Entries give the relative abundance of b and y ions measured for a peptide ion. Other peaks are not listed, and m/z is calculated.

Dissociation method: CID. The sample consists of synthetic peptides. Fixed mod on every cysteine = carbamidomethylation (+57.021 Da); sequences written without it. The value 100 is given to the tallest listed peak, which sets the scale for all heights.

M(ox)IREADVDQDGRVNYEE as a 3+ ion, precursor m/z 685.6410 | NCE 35
peak 277.103 / 5 y2
peak 416.205 / 2 b7^2
peak 440.166 / 6 y3
peak 473.719 / 4 b8^2
peak 537.748 / 6 b9^2
peak 546.270 / 2 b4
peak 554.209 / 6 y4
peak 555.247 / 4 y9^2
peak 595.261 / 9 b10^2
peak 612.760 / 4 y10^2
peak 617.308 / 1 b5
peak 623.772 / 2 b11^2
peak 653.278 / 8 y5
peak 662.294 / 2 y11^2
peak 701.823 / 12 b12^2
peak 719.808 / 1 y12^2
peak 732.334 / 3 b6
peak 751.357 / 33 b13^2
peak 808.378 / 48 b14^2
peak 809.379 / 7 y6
peak 831.403 / 4 b7
peak 866.400 / 3 y7
peak 889.910 / 87 b15^2
peak 946.430 / 9 b8
peak 954.431 / 100 b16^2
peak 981.427 / 2 y8

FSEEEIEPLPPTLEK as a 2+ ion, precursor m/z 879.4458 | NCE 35
peak 276.155 / 1 y2
peak 364.150 / 2 b3
peak 389.239 / 3 y3
peak 493.193 / 4 b4
peak 587.340 / 5 y5
peak 622.235 / 9 b5
peak 684.393 / 100 y6
peak 735.320 / 23 b6
peak 762.396 / 5 y13^2
peak 797.477 / 2 y7
peak 805.912 / 4 y14^2
peak 864.362 / 42 b7
peak 894.529 / 92 y8
peak 961.415 / 2 b8
peak 1023.572 / 58 y9
peak 1074.499 / 63 b9
peak 1136.656 / 18 y10
peak 1171.552 / 2 b10
peak 1265.699 / 8 y11
peak 1369.652 / 4 b12
peak 1394.741 / 3 y12
peak 1482.736 / 4 b13
peak 1611.779 / 7 b14

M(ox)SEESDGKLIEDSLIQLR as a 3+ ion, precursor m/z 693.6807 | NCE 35
peak 235.075 / 7 b2
peak 288.203 / 7 y2
peak 364.117 / 7 b3
peak 365.235 / 1 y6^2
peak 416.262 / 36 y3
peak 440.671 / 1 b8^2
peak 487.269 / 3 y8^2
peak 493.160 / 9 b4
peak 497.213 / 11 b9^2
peak 529.346 / 100 y4
peak 543.811 / 5 y9^2
peak 553.755 / 12 b10^2
peak 580.192 / 4 b5
peak 600.353 / 4 y10^2
peak 618.277 / 17 b11^2
peak 642.430 / 20 y5
peak 664.401 / 3 y11^2
peak 675.790 / 25 b12^2
peak 719.306 / 24 b13^2
peak 729.462 / 21 y6
peak 750.425 / 10 y13^2
peak 752.240 / 7 b7
peak 775.848 / 33 b14^2
peak 793.941 / 30 y14^2
peak 832.390 / 20 b15^2
peak 844.489 / 30 y7
peak 858.462 / 43 y15^2
peak 880.335 / 9 b8
peak 896.419 / 14 b16^2
peak 922.984 / 33 y16^2
peak 952.961 / 11 b17^2
peak 966.500 / 14 y17^2
peak 973.531 / 40 y8
peak 993.419 / 13 b9
peak 1086.615 / 6 y9
peak 1106.503 / 11 b10
peak 1199.699 / 2 y10
peak 1235.546 / 2 b11

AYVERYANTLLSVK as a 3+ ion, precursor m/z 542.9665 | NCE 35
peak 235.108 / 12 b2
peak 333.213 / 1 y3
peak 334.176 / 3 b3
peak 391.695 / 2 b6^2
peak 427.214 / 6 b7^2
peak 446.297 / 6 y4
peak 484.235 / 2 b8^2
peak 534.759 / 3 b9^2
peak 559.381 / 4 y5
peak 582.840 / 4 y10^2
peak 591.301 / 3 b10^2
peak 647.843 / 22 b11^2
peak 660.429 / 3 y6
peak 696.896 / 100 y12^2
peak 774.472 / 6 y7
peak 778.428 / 3 y13^2
peak 853.420 / 1 b7

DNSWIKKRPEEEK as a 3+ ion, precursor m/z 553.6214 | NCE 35
peak 230.077 / 5 b2
peak 276.155 / 16 y2
peak 317.109 / 2 b3
peak 394.201 / 3 y6^2
peak 405.198 / 2 y3
peak 458.248 / 8 y7^2
peak 503.188 / 3 b4
peak 522.296 / 15 y8^2
peak 534.241 / 7 y4
peak 578.838 / 11 y9^2
peak 616.273 / 2 b5
peak 627.833 / 8 b10^2
peak 631.293 / 6 y5
peak 671.878 / 23 y10^2
peak 692.354 / 100 b11^2
peak 715.394 / 24 y11^2
peak 744.367 / 2 b6
peak 756.876 / 43 b12^2
peak 772.415 / 7 y12^2
peak 787.394 / 2 y6
peak 915.489 / 2 y7

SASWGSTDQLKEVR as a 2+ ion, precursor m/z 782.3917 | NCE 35
peak 246.108 / 2 b3
peak 274.187 / 35 y2
peak 403.230 / 21 y3
peak 432.188 / 1 b4
peak 444.251 / 2 y7^2
peak 489.209 / 3 b5
peak 494.775 / 2 y8^2
peak 531.325 / 21 y4
peak 538.291 / 8 y9^2
peak 566.801 / 30 y10^2
peak 581.280 / 1 b11^2
peak 644.409 / 16 y5
peak 645.802 / 4 b12^2
peak 659.841 / 71 y11^2
peak 677.289 / 11 b7
peak 695.336 / 2 b13^2
peak 703.357 / 100 y12^2
peak 738.876 / 8 y13^2
peak 772.468 / 46 y6
peak 792.316 / 4 b8
peak 887.495 / 24 y7
peak 920.374 / 3 b9
peak 988.542 / 30 y8
peak 1033.458 / 8 b10
peak 1075.574 / 32 y9
peak 1132.596 / 73 y10
peak 1161.553 / 5 b11
peak 1290.596 / 34 b12
peak 1318.675 / 8 y11
peak 1389.664 / 13 b13
peak 1405.707 / 3 y12

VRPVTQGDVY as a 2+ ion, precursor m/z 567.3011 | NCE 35
peak 182.081 / 10 y1
peak 256.177 / 12 b2
peak 281.150 / 5 y2
peak 427.230 / 17 b8^2
peak 452.298 / 9 b4
peak 453.198 / 6 y4
peak 476.764 / 100 b9^2
peak 517.767 / 1 y9^2
peak 553.346 / 6 b5
peak 581.257 / 3 y5
peak 681.404 / 7 b6
peak 682.304 / 7 y6
peak 738.426 / 3 b7
peak 853.453 / 21 b8
peak 878.425 / 21 y8
peak 952.521 / 28 b9

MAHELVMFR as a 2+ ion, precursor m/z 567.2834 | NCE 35
peak 175.119 / 1 y1
peak 322.187 / 6 y2
peak 340.144 / 7 b3
peak 453.228 / 11 y3
peak 466.245 / 100 y7^2
peak 469.186 / 8 b4
peak 480.228 / 1 b8^2
peak 501.763 / 9 y8^2
peak 552.296 / 15 y4
peak 582.270 / 7 b5
peak 665.380 / 20 y5
peak 681.339 / 7 b6
peak 794.423 / 22 y6
peak 812.379 / 4 b7
peak 931.482 / 4 y7
peak 959.448 / 3 b8
peak 1002.519 / 2 y8

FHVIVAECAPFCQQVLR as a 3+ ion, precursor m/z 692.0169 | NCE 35
peak 285.135 / 1 b2
peak 288.203 / 6 y2
peak 384.203 / 2 b3
peak 387.271 / 6 y3
peak 398.721 / 2 b7^2
peak 402.213 / 3 y6^2
peak 478.737 / 6 b8^2
peak 497.287 / 2 b4
peak 514.255 / 16 b9^2
peak 515.330 / 12 y4
peak 524.274 / 100 y8^2
peak 559.792 / 8 y9^2
peak 562.781 / 2 b10^2
peak 596.355 / 8 b5
peak 636.316 / 6 b11^2
peak 639.808 / 6 y10^2
peak 643.389 / 7 y5
peak 667.393 / 5 b6
peak 704.329 / 2 y11^2
peak 716.331 / 4 b12^2
peak 739.848 / 2 y12^2
peak 780.360 / 5 b13^2
peak 789.382 / 2 y13^2
peak 796.435 / 6 b7
peak 803.419 / 11 y6
peak 844.390 / 10 b14^2
peak 845.924 / 3 y14^2
peak 893.924 / 19 b15^2
peak 895.458 / 12 y15^2
peak 950.488 / 28 y7
peak 956.466 / 7 b8
peak 1027.503 / 34 b9
peak 1047.540 / 45 y8
peak 1118.578 / 2 y9

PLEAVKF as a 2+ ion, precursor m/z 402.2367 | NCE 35
peak 166.086 / 24 y1
peak 211.144 / 37 b2
peak 232.647 / 4 y4^2
peak 294.181 / 14 y2
peak 319.697 / 4 b6^2
peak 340.187 / 22 b3
peak 353.710 / 3 y6^2
peak 393.250 / 32 y3
peak 411.224 / 22 b4
peak 464.287 / 21 y4
peak 510.292 / 56 b5
peak 593.329 / 100 y5
peak 638.387 / 21 b6
peak 706.413 / 22 y6